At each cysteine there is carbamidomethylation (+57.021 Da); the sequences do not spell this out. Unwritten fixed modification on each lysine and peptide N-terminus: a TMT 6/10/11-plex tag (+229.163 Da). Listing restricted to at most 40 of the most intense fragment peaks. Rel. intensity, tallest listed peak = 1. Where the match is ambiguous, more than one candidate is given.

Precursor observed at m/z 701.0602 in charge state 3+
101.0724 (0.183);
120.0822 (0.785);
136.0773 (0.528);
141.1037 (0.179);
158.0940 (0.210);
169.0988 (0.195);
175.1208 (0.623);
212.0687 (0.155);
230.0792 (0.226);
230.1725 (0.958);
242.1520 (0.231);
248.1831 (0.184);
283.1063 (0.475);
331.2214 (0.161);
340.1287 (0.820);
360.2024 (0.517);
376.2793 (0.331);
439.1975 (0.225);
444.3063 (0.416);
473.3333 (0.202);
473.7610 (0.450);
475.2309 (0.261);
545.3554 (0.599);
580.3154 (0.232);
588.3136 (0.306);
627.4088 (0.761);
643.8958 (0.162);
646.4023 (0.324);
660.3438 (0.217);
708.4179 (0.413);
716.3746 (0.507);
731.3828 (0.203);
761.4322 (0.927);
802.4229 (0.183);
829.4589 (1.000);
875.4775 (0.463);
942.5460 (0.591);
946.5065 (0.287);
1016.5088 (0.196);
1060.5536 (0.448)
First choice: TLTTDNANVLLQIDNAR [99%]
Molecular formula: C86[13C]4H154N25[15N]O31
Monoisotopic mass: 2100.1378 Da
Cleavages seen: 15 of 16
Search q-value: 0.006
Specificity: one end was not made by the enzyme
Order not shown by the fragments: N15-A16
Fragment assignments: y7 829.4589, intact tag 230.1725, b5 761.4322, y1 175.1208, b3 545.3554, y8 942.5460, y3 360.2024, y6 716.3746, b6 875.4775, b8 1060.5536, b2 444.3063, b4 646.4023, y5 588.3136, b7 946.5065, y4 475.2309, int(LQ) 242.1520, int(DN) 230.0792, y1-NH3 158.0940, imm Q 101.0724, b1 331.2214

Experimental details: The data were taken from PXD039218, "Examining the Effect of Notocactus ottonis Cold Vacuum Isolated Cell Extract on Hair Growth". Topical application of a cactus (Notocactus ottonis) cell extract, minoxidil (positive control) or vehicle was tested for hair growth in mice. Back skin was sampled at 1, 2 and 3 weeks for TMT-based proteomics. The sample: organism: Mus musculus; material: skin; treatment: vehicle (propylene glycol, ethanol, water); time: 1 week; fraction: 4. The sample was digested using trypsin. Fragment spectra were generated by HCD and measured on Q Exactive.